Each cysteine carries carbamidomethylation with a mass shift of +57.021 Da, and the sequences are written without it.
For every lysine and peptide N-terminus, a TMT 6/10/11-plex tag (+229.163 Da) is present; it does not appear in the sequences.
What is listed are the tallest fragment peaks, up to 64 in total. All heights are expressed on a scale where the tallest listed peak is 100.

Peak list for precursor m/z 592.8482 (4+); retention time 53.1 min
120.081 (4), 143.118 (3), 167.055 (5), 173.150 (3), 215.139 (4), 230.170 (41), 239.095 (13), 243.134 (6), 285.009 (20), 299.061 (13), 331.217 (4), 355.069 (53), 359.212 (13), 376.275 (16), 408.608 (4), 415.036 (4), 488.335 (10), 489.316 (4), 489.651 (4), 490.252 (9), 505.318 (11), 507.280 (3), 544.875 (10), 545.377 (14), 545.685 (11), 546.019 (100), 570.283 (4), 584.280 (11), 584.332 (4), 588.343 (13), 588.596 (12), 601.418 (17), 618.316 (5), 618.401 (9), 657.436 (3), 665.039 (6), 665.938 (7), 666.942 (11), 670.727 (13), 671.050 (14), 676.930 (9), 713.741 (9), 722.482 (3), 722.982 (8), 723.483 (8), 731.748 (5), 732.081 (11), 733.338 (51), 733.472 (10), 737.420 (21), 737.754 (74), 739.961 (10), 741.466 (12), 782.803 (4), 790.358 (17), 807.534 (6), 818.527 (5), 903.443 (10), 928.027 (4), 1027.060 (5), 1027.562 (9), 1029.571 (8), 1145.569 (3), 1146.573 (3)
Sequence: EMQDGILELIKIEK + a sodium ion in place of a proton (+21.982 Da) (site open), highly likely
Observed mass: 2367.364 Da
Annotation:
215.139  int IE-CO
230.170  tag ion
243.134  int IE
331.217  a1
359.212  b1
376.275  y1
488.335  y4^2
489.316  y8^3
489.651  y8^3 iso1
490.252  b2
505.318  y2
544.875  y5^2
546.019  y10^3
588.343  precursor-H2O^4
588.596  precursor-NH3^4
601.418  y6^2
618.316  b3
618.401  y3
670.727  y13^3
676.930  y7^2
733.338  b4
733.472  y8^2
790.358  b5
818.527  y10^2
903.443  b6

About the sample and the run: The sample was taken from Eriocheir sinensis. The sample: material: androgenic gland. Digestion protease: trypsin. Instrument used: Q Exactive HF. Fragmentation used: HCD.